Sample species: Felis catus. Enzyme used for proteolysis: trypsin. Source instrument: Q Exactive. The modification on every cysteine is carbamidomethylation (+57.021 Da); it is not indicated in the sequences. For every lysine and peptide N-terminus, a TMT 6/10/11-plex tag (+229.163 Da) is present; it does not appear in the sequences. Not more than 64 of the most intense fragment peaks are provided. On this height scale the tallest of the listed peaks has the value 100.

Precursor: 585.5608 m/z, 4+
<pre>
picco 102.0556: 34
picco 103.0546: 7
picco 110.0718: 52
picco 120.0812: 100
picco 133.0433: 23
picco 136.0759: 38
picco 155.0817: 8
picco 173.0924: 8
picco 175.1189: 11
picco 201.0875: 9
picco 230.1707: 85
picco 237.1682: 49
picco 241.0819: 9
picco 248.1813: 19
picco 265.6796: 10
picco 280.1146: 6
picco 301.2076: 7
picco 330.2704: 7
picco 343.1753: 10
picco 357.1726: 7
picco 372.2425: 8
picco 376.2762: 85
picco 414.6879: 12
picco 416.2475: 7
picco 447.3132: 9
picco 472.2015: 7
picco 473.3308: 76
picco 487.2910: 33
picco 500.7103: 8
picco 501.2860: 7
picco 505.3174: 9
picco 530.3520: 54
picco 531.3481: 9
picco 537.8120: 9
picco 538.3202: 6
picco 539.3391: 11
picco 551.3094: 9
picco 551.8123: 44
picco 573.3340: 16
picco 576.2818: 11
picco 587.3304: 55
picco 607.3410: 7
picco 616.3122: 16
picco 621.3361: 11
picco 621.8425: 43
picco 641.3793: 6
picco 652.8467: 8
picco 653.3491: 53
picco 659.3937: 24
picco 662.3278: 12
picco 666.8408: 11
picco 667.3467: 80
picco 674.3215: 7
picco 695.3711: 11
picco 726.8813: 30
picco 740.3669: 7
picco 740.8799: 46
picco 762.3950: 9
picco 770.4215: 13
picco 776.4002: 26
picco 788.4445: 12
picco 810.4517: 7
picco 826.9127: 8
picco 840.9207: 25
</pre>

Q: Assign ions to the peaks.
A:
immonium E 102.0556
immonium F 120.0812
immonium C(cam) 133.0433
int(GP) 155.0817
int(AE-28) 173.0924
int(AE) 201.0875
cleaved tag 230.1707
y2(2+) 237.1682
y3(2+) 265.6796
b1 301.2076
b2 372.2425
y1 376.2762
y2 473.3308
b5(2+) 487.2910
b3 501.2860
y3 530.3520
b6(2+) 551.8123
b7(2+) 587.3304
b4 616.3122
y4-18 641.3793
y4 659.3937
b8(2+) 667.3467
b9(2+) 740.8799
y5-18 770.4215
b10(2+) 776.4002
y5 788.4445
b11(2+) 840.9207

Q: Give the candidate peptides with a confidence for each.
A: AAEDKEACFAEEGPK 99%

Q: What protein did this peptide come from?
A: Albumin (ALB, P49064), residues 584 to 598.

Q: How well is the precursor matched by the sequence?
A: Calc. m/z 585.5594, error +2.5 ppm.